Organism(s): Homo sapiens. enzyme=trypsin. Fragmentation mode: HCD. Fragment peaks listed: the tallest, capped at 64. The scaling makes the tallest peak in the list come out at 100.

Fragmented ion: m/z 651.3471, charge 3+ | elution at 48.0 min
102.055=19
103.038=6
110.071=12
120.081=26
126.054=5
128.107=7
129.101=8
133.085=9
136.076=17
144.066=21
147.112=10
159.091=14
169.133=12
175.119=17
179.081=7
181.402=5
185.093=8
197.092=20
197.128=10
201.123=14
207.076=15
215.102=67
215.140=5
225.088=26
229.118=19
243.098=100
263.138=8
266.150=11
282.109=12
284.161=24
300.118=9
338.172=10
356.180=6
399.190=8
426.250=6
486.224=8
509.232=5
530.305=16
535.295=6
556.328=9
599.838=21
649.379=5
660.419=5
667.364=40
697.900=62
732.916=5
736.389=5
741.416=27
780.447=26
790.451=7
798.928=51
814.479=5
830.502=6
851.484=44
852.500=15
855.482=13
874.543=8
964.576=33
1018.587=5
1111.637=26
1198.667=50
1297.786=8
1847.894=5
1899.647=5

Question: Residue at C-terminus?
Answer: Arginine, R.

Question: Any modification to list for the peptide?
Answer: Yes. Modification list: acetylation on the N-terminus.

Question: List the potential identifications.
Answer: (ac)-EAIDSPVSFLALHNQIR (high)

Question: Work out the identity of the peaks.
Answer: Imm-E 102.055 | Imm-H 110.071 | Imm-F 120.081 | a1 144.066 | internal PV-CO 169.133 | y1 175.119 | internal SP 185.093 | internal PV 197.128 | internal ID-CO 201.123 | a2 215.102 | b2-H2O 225.088 | internal ID 229.118 | b2 243.098 | internal SPV-H2O 266.150 | internal DSP-H2O 282.109 | internal SPV 284.161 | internal DSP 300.118 | b3-H2O 338.172 | b3 356.180 | internal DSPV 399.190 | y7^2+ 426.250 | y4 530.305 | y9^2+ 556.328 | y10^2+ 599.838 | y11^2+ 649.379 | y5 667.364 | y12^2+ 697.900 | y13^2+ 741.416 | y6 780.447 | y14^2+ 798.928 | y7 851.484 | y8 964.576 | y9 1111.637 | y10 1198.667

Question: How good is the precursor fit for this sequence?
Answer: From the calculated m/z, 651.3461, an error of +1.6 ppm follows.

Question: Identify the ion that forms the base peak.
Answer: Ion: b2. m/z: 243.098. Corresponds to the first 2 residues (EA), charge 1+.

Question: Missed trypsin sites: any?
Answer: No site was missed.

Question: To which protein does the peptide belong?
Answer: Regulator of nonsense transcripts 1 (UPF1, Q92900), residues 561 to 577.